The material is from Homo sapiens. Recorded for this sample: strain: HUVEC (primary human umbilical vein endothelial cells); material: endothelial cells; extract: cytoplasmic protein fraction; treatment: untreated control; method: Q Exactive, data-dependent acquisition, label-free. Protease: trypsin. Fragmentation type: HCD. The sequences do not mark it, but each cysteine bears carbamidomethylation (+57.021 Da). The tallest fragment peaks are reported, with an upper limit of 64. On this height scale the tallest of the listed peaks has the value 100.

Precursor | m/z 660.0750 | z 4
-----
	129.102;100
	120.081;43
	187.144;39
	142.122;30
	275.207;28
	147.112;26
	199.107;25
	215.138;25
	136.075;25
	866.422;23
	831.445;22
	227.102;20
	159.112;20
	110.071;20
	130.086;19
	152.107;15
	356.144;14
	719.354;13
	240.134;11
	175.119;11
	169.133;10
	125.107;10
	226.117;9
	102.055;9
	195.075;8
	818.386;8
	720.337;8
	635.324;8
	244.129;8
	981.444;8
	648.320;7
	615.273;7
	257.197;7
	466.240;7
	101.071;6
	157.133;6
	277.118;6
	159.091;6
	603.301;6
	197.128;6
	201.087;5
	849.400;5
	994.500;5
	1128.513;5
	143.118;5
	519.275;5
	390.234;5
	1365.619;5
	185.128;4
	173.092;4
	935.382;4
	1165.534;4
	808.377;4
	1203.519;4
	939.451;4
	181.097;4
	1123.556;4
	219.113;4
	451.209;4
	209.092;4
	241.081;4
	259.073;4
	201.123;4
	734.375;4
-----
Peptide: LTPEEIERM(ox)VNDAEKFAEEDKK (0.90)
Monoisotopic mass: 2636.2640 Da
Precursor error: +2.6 ppm
Bond coverage: 9 of 21
Source protein: Endoplasmic reticulum chaperone BiP (HSPA5, P11021)
Position in protein: 533-554
Measured neutral mass: 2636.271 Da
Marked peaks:
147.112 → y1+
275.207 → y2+
390.234 → y3+
519.275 → y4+
648.320 → y5+
719.354 → y6+
866.422 → y7+
1123.556 → y9+
808.377 → y20+++
215.138 → b2+
129.102 → y1-H2O+
130.086 → y1-NH3+
257.197 → y2-H2O+
849.400 → y7-NH3+
197.128 → b2-H2O+
187.144 → a2+
356.144 → int(PEE)
102.055 → immonium E
120.081 → immonium F